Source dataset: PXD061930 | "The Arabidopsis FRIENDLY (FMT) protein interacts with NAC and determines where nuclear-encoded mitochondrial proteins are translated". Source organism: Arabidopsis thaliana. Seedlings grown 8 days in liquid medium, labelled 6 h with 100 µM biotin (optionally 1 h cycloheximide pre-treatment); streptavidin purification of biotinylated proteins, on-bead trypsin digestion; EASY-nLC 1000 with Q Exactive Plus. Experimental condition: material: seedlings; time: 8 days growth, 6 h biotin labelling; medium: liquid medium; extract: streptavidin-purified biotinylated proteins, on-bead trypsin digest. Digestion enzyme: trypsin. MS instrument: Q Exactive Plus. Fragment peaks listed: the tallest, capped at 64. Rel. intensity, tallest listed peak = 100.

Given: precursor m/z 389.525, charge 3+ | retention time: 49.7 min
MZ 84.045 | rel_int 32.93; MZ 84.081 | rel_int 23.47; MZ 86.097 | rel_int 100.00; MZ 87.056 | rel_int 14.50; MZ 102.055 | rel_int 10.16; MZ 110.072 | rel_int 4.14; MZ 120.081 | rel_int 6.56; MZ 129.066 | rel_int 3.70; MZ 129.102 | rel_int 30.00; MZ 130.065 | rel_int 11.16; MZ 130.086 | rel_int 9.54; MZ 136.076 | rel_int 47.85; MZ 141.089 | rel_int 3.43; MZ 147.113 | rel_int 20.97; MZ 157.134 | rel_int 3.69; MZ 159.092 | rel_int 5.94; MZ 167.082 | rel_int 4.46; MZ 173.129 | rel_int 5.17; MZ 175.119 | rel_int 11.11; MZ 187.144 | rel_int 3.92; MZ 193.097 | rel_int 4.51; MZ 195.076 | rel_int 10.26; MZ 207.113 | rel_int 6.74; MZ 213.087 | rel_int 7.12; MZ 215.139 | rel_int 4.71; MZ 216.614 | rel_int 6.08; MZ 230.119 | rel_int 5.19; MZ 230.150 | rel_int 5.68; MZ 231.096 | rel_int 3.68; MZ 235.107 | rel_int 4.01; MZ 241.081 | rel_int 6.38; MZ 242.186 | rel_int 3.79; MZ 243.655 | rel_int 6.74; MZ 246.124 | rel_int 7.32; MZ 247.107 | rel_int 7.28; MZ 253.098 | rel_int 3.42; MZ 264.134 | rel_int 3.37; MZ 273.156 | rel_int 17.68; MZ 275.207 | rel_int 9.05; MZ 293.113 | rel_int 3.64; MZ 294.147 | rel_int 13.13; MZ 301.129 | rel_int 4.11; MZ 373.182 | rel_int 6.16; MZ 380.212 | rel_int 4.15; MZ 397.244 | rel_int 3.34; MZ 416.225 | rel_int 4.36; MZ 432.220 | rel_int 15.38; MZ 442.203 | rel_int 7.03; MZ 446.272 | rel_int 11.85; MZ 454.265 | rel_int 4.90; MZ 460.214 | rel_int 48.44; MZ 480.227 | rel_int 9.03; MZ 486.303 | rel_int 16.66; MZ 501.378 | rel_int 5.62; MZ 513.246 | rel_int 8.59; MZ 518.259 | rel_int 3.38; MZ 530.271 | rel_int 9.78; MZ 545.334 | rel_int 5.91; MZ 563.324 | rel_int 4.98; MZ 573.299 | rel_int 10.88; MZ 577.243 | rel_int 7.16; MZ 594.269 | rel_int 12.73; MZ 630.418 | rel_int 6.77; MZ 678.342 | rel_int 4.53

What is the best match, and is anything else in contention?
TRDSLNWM[+15.9949]K
Match confidence: 99%

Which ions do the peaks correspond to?
84.081: Imm-K-NH3 | 86.097: Imm-L/I | 87.056: Imm-N | 129.102: y1-H2O | 130.086: y1-NH3 | 147.113: y1 | 159.092: Imm-W | 230.150: y2-CH4SO | 294.147: y2 | 373.182: b3 | 416.225: y3-CH4SO | 432.220: a4 | 442.203: b4-H2O | 460.214: b4 | 480.227: y3 | 530.271: y4-CH4SO | 573.299: b5 | 577.243: y4-NH3 | 594.269: y4

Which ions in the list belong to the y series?
y1, y2, y3 and y4.

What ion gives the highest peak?
What appears at m/z 86.097 is Imm-L/I, namely the immonium ion of leucine or isoleucine.

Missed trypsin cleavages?
1; cleavage was missed after R2.

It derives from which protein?
Clustered mitochondria protein (FMT, F4J5S1), residues 1234 to 1242 (other genes whose proteins hold it: 4).